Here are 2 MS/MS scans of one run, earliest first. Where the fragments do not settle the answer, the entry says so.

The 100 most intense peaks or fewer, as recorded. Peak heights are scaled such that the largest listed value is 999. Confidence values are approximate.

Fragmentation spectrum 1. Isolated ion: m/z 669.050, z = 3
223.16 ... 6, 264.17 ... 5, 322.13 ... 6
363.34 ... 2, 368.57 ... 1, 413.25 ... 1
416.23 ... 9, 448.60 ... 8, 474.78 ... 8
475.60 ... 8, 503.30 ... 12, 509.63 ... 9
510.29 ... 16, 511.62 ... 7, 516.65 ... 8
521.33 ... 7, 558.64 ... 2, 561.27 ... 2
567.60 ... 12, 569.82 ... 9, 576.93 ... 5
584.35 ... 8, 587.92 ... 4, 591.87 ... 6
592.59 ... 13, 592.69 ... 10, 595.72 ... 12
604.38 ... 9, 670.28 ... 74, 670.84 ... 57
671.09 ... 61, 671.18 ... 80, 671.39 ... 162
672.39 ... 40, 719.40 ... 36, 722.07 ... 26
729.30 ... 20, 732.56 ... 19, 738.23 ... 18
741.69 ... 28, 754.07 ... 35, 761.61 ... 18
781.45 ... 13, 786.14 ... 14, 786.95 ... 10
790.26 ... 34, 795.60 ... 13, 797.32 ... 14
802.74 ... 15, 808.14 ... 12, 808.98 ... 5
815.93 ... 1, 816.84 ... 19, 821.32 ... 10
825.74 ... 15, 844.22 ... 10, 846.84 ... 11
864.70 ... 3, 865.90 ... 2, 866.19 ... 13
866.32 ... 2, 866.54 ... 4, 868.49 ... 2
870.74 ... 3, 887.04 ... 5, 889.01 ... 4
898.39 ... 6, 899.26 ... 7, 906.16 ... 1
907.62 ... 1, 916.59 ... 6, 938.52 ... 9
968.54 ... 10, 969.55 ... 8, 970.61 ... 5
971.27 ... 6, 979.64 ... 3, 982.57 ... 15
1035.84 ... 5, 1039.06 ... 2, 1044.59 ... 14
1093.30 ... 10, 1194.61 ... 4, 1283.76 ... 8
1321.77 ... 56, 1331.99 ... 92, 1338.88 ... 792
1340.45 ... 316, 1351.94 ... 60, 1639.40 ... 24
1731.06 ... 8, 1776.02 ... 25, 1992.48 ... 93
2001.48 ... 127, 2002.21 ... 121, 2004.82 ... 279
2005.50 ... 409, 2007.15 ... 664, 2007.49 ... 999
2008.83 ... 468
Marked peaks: -
Peptide call: no peptide assigned

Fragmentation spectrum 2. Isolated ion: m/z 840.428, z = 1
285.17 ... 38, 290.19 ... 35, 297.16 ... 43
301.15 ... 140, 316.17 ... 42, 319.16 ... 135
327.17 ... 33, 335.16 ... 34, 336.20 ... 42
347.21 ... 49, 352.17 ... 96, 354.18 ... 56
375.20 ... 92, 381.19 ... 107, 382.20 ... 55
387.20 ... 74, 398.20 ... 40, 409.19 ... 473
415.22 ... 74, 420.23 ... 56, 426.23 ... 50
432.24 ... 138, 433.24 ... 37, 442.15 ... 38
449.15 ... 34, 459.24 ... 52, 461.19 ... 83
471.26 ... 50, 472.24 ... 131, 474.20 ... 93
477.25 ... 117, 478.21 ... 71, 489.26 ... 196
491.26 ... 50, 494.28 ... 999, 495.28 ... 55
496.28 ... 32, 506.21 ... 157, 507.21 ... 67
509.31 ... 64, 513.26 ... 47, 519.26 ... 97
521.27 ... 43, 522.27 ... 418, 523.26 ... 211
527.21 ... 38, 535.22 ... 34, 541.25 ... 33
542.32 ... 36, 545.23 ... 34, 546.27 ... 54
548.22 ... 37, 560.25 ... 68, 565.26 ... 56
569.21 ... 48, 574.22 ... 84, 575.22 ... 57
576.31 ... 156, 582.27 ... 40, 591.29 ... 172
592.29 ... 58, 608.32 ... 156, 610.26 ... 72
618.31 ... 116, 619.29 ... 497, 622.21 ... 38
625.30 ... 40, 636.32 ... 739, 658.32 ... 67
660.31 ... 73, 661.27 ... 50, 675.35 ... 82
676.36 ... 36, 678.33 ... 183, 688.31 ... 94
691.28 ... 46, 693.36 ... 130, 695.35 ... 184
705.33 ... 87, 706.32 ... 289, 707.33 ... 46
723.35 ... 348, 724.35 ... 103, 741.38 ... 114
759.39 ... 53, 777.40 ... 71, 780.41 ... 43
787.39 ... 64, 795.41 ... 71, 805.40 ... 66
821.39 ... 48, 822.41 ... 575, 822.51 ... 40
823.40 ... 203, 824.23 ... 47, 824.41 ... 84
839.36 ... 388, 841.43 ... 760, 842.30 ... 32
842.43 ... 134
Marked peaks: 301.15: y3-18 | 352.17: b3 | 375.20: int. GFGI | 381.19: a4 | 382.20: a4 iso1 | 409.19: b4 | 415.22: y4-17 | 471.26: y5-18 | 472.24: y5-17 | 494.28: a5 | 495.28: a5 iso1 | 522.27: b5 | 608.32: a6 | 618.31: b6-18 | 619.29: b6-17 | 636.32: b6 | 675.35: y7-18 | 676.36: y7-18 iso1 | 693.36: y7 | 695.35: a7 | 705.33: b7-18 | 706.32: b7-17 | 707.33: b7-17 iso1 | 723.35: b7 | 724.35: b7 iso1 | 822.41: precursor-18 | 823.40: precursor-17 | 824.41: precursor-17 iso1
Peptide call: FGFGINSV [very likely, 85%]; else FFGGINSV [long shot, 10%]
Two adjacent residues could be the other way round.

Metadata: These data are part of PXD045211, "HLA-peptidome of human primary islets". This sample is of Homo sapiens origin. The study asks how interferon-alpha changes the HLA class I peptide repertoire presented by pancreatic beta cells, relevant to type 1 diabetes. This dataset holds the validation arm: HLA-I-bound peptides eluted from untreated primary human islet preparations from two non-diabetic donors, each injected twice. Sample conditions: material: pancreatic islets; clinical group: non-diabetic donor; treatment: none (untreated); extract: HLA class I-bound peptides (W6/32 immunoprecipitation). Data were acquired on peptides that had not been treated with a protease. Analysis was carried out on timsTOF SCP.